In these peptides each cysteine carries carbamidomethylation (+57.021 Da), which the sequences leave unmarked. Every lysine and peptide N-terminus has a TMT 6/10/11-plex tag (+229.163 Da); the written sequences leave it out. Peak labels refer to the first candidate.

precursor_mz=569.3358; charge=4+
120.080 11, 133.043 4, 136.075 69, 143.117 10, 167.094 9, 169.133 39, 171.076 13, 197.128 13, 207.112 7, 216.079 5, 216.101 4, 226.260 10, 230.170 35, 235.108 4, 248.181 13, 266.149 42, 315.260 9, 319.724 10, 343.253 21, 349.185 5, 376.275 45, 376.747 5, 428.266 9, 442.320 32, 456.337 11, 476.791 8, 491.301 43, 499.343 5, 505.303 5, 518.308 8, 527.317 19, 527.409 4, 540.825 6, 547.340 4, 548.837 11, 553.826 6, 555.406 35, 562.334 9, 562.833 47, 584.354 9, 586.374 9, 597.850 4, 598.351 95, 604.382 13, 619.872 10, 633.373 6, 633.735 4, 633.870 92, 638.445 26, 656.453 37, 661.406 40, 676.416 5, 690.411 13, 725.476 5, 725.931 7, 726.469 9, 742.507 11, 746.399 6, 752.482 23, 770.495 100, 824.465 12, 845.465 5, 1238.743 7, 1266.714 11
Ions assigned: 376.275 -> y1 +K, 491.301 -> y2 +D, 604.382 -> y3 +L, 661.406 -> y4 +G, 824.465 -> y5 +Y, 726.469 -> b4, 428.266 -> b5^2 +E, 476.791 -> b6^2 +P, 527.317 -> b7^2 +T, 562.833 -> b8^2 +A, 598.351 -> b9^2 +A, 633.870 -> b10^2 +A, 690.411 -> b11^2 +I, 725.931 -> b12^2 +A, 586.374 -> y3-18, 518.308 -> b7-18^2, 553.826 -> b8-18^2, 207.112 -> int(AY-28), 235.108 -> int(AY), 136.075 -> imm Y, 230.170 -> tag ion
Assignment: RIINEPTAAAIAYGLDK
Match probability: 98%
Lower-ranked matches: none in contention
Formula: C97[13C]8H174N24[15N]2O29 | Neutral mass: 2273.314 Da | Peptide ends: one end was not made by the enzyme | Order taken from the database: R1-N4

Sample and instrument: The sample comes from Homo sapiens. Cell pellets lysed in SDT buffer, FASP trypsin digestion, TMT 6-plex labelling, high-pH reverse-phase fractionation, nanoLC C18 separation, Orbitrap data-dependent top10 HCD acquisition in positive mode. Cleavage enzyme: trypsin. The mass spectrometer used was Orbitrap Fusion, with HCD as the fragmentation method.